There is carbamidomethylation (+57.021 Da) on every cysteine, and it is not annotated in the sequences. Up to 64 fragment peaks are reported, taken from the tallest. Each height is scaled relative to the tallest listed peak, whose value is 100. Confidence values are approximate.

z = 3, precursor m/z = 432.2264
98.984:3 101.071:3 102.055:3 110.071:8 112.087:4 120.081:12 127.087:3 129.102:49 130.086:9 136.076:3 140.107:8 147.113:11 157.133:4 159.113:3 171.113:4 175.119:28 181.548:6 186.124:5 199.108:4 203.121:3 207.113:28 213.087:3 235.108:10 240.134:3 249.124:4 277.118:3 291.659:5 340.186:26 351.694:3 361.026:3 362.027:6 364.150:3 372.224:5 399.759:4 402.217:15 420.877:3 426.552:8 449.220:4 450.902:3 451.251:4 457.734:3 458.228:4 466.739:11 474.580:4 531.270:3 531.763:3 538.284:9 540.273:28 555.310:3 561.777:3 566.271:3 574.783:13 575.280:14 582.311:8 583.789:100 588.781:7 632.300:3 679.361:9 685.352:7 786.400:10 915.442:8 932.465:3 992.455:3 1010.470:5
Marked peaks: {"175.12": "y1", "555.31": "y4", "351.69": "y5^2", "402.22": "y6^2", "932.47": "y7", "466.74": "y7^2", "540.27": "y8^2", "583.79": "y9^2", "451.25": "y3-NH3", "538.28": "y4-NH3", "685.35": "y5-NH3", "786.40": "y6-NH3", "915.44": "y7-NH3", "457.73": "y7-H2O^2", "458.23": "y7-NH3^2", "531.27": "y8-H2O^2", "531.76": "y8-NH3^2", "574.78": "y9-H2O^2", "199.11": "b2-NH3", "575.28": "b5-H2O", "426.55": "parent-NH3^3", "207.11": "int. SF-CO", "235.11": "int. SF", "249.12": "int. TF", "277.12": "int. FE", "364.15": "int. SFE", "102.06": "immonium E", "110.07": "immonium H", "112.09": "immonium R-NH3", "120.08": "immonium F"}
Assignment: KSFETFSHRR, 0.99
Mass error: -0.3 ppm; Intensity explained: 62%; From protein: Aldehyde dehydrogenase, dimeric NADP-preferring (ALDH3A1, P30838); Taxon: Homo sapiens; Order not fixed by the main ion series: S7-R9

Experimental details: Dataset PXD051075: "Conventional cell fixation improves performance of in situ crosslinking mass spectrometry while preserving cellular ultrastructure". Species listed for the study: Escherichia coli and Homo sapiens. Sample details: strain: A549; material: cells; treatment: no fixation; dose: 1 mM labeling reagent; time: 30 min labeling; medium: Ham's F-12K with 10% FBS. Proteolysis: trypsin. Instrument used: Orbitrap Eclipse. Fragmentation used: HCD.